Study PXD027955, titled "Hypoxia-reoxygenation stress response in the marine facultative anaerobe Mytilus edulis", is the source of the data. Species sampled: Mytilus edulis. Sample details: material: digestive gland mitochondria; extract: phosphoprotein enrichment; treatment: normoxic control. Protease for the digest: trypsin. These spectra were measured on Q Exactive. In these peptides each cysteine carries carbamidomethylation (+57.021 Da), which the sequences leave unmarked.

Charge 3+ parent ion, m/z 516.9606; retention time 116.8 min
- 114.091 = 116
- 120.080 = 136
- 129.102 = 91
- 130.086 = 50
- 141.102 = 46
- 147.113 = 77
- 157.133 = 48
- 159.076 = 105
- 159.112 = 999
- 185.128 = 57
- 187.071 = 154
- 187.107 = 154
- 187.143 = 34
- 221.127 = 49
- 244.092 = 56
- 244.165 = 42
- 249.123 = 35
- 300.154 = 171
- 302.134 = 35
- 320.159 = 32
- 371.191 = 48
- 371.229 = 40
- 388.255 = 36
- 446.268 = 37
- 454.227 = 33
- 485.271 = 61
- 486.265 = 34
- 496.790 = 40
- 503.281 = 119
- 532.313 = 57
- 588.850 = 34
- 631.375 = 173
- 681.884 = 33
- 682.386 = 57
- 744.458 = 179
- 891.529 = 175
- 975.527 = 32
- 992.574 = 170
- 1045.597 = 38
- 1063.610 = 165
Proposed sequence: SVDALATFIKDQIK (very high, 99%)
PTMs: none | Elemental formula: C70H117N17O22 | Theoretical neutral mass: 1547.8559 Da | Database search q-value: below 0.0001 | Residues whose order the peaks leave open: S1-V2, Q12-I13
Matched peaks:
mz,ion
120.080,imm(F)
129.102,y1-H2O+
130.086,y1-NH3+
147.113,y1+
157.133,int AL-CO
159.076,int DA-CO
159.112,a2+
185.128,int AL
187.071,int DA
187.107,b2+
221.127,int TF-CO
244.092,int DQ
249.123,int TF
300.154,int DAL
302.134,b3+
320.159,int ATF
371.191,int DALA
371.229,y3-NH3+
388.255,y3+
446.268,y7++
485.271,y4-H2O+
496.790,y8++
503.281,y4+
532.313,y9++
588.850,y10++
631.375,y5+
681.884,y12++
744.458,y6+
891.529,y7+
992.574,y8+
1045.597,y9-H2O+
1063.610,y9+